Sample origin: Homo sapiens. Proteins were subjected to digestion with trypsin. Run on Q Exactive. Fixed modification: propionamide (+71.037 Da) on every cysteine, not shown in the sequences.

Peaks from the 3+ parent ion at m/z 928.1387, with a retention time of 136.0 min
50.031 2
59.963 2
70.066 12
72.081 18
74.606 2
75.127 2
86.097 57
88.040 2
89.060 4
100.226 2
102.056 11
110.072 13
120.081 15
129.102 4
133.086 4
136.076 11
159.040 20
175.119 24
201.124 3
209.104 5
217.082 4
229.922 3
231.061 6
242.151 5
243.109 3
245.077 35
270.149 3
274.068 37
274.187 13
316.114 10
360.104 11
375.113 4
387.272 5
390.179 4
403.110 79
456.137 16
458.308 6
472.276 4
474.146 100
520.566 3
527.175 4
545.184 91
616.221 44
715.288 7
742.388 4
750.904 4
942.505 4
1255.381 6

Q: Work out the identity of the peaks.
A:
mz,ion
175.119,y1+ +R
274.187,y2+ +V
387.272,y3+ +I
458.308,y4+ +A
742.388,y13++
942.505,y17++
159.040,b1+ +[Carbamyl]-D
274.068,b2+ +D
403.110,b3+ +E
474.146,b4+ +A
545.184,b5+ +A
616.221,b6+ +A
715.288,b7+ +V
456.137,b4-H2O+
527.175,b5-H2O+
375.113,a3+
201.124,internal-LS
209.104,internal-HA
217.082,internal-DE-CO
231.061,internal-DD
242.151,internal-AAV
245.077,internal-DE
316.114,internal-DEA
72.081,imm. V
86.097,imm. L/I
88.040,imm. D
102.056,imm. E
110.072,imm. H

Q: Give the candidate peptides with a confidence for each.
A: [Carbamyl]-DDEAAAVALSSLIHALDDLDM[Oxidation]VAIVR 90%

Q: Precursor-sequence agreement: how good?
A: Theoretical m/z 928.1358; mass error +3.2 ppm.